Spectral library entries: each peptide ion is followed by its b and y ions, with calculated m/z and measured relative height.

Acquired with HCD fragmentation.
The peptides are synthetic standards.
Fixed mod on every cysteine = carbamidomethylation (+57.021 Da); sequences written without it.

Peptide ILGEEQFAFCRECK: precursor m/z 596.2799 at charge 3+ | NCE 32
(147.113) 5 (y1); (227.175) 16 (b2);
(307.143) 12 (y2); (436.186) 2 (y3);
(450.197) 2 (y6^2); (485.715) 3 (y7^2);
(559.250) 9 (y8^2); (592.287) 6 (y4);
(623.279) 8 (y9^2); (687.800) 17 (y10^2);
(752.318) 23 (y5); (780.832) 100 (y12^2);
(837.374) 43 (y13^2); (899.386) 23 (y6);
(970.423) 34 (y7); (1117.492) 27 (y8);
(1245.550) 7 (y9); (1374.593) 2 (y10)

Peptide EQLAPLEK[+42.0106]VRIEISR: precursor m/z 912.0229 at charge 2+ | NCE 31
(175.119) 39 (y1); (258.108) 41 (b2);
(371.193) 38 (b3); (375.235) 16 (y3);
(521.822) 18 (y8^2); (617.362) 11 (y5);
(691.412) 36 (y11^2); (726.930) 17 (y12^2);
(847.502) 100 (y14^2); (1381.816) 13 (y11);
(1448.811) 14 (b12)

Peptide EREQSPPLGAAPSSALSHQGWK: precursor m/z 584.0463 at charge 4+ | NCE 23
(315.646) 6 (b5^2); (364.172) 25 (b6^2);
(399.872) 6 (y11^3); (412.698) 29 (b7^2);
(423.551) 4 (y12^3); (469.241) 21 (b8^2);
(497.751) 8 (b9^2); (533.270) 15 (b10^2);
(536.283) 6 (y16^3); (543.252) 4 (b4);
(568.634) 100 (y17^3); (568.788) 10 (b11^2);
(599.304) 56 (y11^2); (630.284) 60 (b5);
(634.823) 17 (y12^2); (655.331) 2 (y5);
(670.341) 10 (y13^2); (698.852) 94 (y14^2);
(742.363) 2 (y6); (755.394) 29 (y15^2);
(803.920) 62 (y16^2); (852.447) 4 (y17^2);
(937.474) 4 (b8); (1197.601) 4 (y11)

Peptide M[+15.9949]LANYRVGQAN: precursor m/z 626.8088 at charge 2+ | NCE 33
(133.061) 43 (y1); (204.098) 28 (y2);
(261.127) 87 (b2); (332.164) 50 (b3);
(383.189) 1 (b6^2); (389.178) 3 (y4);
(432.723) 1 (b7^2); (446.207) 6 (b4);
(461.234) 3 (b8^2); (488.246) 6 (y5);
(525.263) 8 (b9^2); (560.782) 3 (b10^2);
(609.270) 4 (b5); (644.347) 21 (y6);
(765.371) 9 (b6); (807.411) 26 (y7);
(864.440) 5 (b7); (921.461) 67 (b8);
(992.491) 100 (y9); (1049.520) 11 (b9);
(1105.575) 11 (y10); (1120.557) 5 (b10)

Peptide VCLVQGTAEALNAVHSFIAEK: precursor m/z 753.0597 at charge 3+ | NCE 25
(147.113) 3 (y1); (260.106) 84 (b2);
(276.155) 3 (y2); (347.193) 7 (y3);
(373.190) 72 (b3); (416.222) 1 (y7^2);
(460.277) 2 (y4); (472.259) 19 (b4);
(558.296) 2 (y10^2); (600.317) 8 (b5);
(607.345) 1 (y5); (614.838) 2 (y11^2);
(650.356) 4 (y12^2); (657.339) 2 (b6);
(694.377) 6 (y6); (714.878) 5 (y13^2);
(750.396) 11 (y14^2); (758.387) 2 (b7);
(782.401) 1 (b15^2); (800.920) 9 (y15^2);
(829.424) 90 (b8); (831.436) 12 (y7);
(893.460) 100 (y17^2); (930.504) 5 (y8);
(942.994) 93 (y18^2); (991.512) 9 (b19^2);
(999.536) 96 (y19^2); (1001.541) 6 (y9);
(1079.552) 9 (y20^2); (1115.584) 9 (y10);
(1228.668) 3 (y11); (1299.706) 3 (y12);
(1327.667) 2 (b13); (1428.748) 2 (y13);
(1499.785) 3 (y14); (1657.854) 2 (y16)

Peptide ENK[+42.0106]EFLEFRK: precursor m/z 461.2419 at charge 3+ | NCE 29
(147.113) 5 (y1); (225.645) 12 (y3^2);
(244.093) 1 (b2); (290.166) 9 (y4^2);
(303.214) 5 (y2); (346.708) 20 (y5^2);
(414.198) 5 (b3); (420.242) 32 (y6^2);
(450.282) 54 (y3); (484.764) 25 (y7^2);
(543.241) 6 (b4); (569.816) 37 (y8^2);
(579.325) 100 (y4); (626.838) 10 (y9^2);
(690.309) 3 (b5); (692.409) 35 (y5);
(839.477) 16 (y6); (968.520) 7 (y7)

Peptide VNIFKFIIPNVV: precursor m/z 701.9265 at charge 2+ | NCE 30
(118.086) 5 (y1); (214.119) 68 (b2);
(217.155) 16 (y2); (327.203) 39 (b3);
(428.250) 100 (y4); (474.271) 13 (b4);
(541.334) 14 (y5); (602.366) 4 (b5);
(643.387) 5 (b11^2); (749.434) 21 (b6);
(862.519) 47 (b7); (929.582) 4 (y8);
(975.603) 68 (b8); (1072.655) 11 (b9);
(1076.650) 9 (y9); (1186.698) 23 (b10);
(1189.734) 10 (y10)

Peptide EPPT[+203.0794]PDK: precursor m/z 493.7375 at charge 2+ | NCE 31
(147.113) 12 (y1); (359.193) 100 (y3);
(429.216) 4 (y6^2); (760.372) 4 (y5)

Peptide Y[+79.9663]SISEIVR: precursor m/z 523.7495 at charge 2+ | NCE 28
(175.119) 12 (y1); (274.187) 12 (y2);
(331.069) 14 (b2); (358.719) 2 (y6^2);
(387.271) 15 (y3); (444.153) 2 (b3);
(516.314) 17 (y4); (531.185) 2 (b4);
(603.346) 100 (y5); (660.228) 1 (b5);
(716.430) 34 (y6); (803.462) 15 (y7)

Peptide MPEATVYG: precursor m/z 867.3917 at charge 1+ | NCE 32
(229.101) 38 (b2); (239.103) 24 (y2);
(358.143) 100 (b3); (429.180) 72 (b4);
(510.256) 7 (y5); (530.228) 90 (b5);
(629.296) 41 (b6); (736.351) 12 (y7);
(792.360) 7 (b7)

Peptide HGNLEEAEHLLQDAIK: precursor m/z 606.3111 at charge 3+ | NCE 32
(147.113) 48 (y1); (195.088) 27 (b2);
(260.197) 14 (y2); (276.132) 3 (b5^2);
(309.131) 8 (b3); (331.234) 21 (y3);
(340.654) 4 (b6^2); (376.172) 1 (b7^2);
(422.215) 11 (b4); (446.261) 8 (y4);
(469.277) 29 (y8^2); (509.223) 82 (b9^2);
(533.798) 3 (y9^2); (551.257) 17 (b5);
(565.765) 44 (b10^2); (569.317) 7 (y10^2);
(574.320) 14 (y5); (622.307) 30 (b11^2);
(633.838) 5 (y11^2); (680.300) 21 (b6);
(686.336) 19 (b12^2); (687.404) 47 (y6);
(698.359) 6 (y12^2); (743.850) 100 (b13^2);
(751.337) 19 (b7); (754.901) 6 (y13^2);
(779.368) 52 (b14^2); (800.488) 37 (y7);
(811.923) 8 (y14^2); (835.910) 5 (b15^2);
(840.434) 30 (y15^2); (880.380) 59 (b8);
(937.547) 15 (y8); (1017.438) 8 (b9);
(1066.589) 5 (y9); (1130.522) 4 (b10);
(1137.626) 5 (y10); (1243.607) 3 (b11);
(1266.669) 3 (y11); (1395.711) 3 (y12)

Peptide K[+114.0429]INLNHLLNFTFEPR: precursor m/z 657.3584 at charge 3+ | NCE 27
(175.119) 3 (y1); (272.172) 54 (y2);
(356.229) 19 (b2); (398.703) 3 (y6^2);
(401.214) 7 (y3); (417.733) 56 (b6^2);
(455.725) 1 (y7^2); (470.272) 7 (b3);
(474.275) 54 (b7^2); (530.817) 38 (b8^2);
(548.283) 29 (y4); (568.809) 2 (y9^2);
(583.356) 3 (b4); (587.838) 28 (b9^2);
(637.338) 11 (y10^2); (649.330) 49 (y5);
(661.372) 22 (b10^2); (694.359) 16 (y11^2);
(697.399) 12 (b5); (711.896) 12 (b11^2);
(750.902) 12 (y12^2); (785.430) 4 (b12^2);
(796.399) 36 (y6); (807.923) 100 (y13^2);
(834.458) 18 (b6); (849.952) 14 (b13^2);
(864.465) 18 (y14^2); (910.442) 71 (y7);
(947.542) 6 (b7); (1023.526) 61 (y8);
(1060.626) 5 (b8); (1136.610) 10 (y9);
(1273.669) 2 (y10)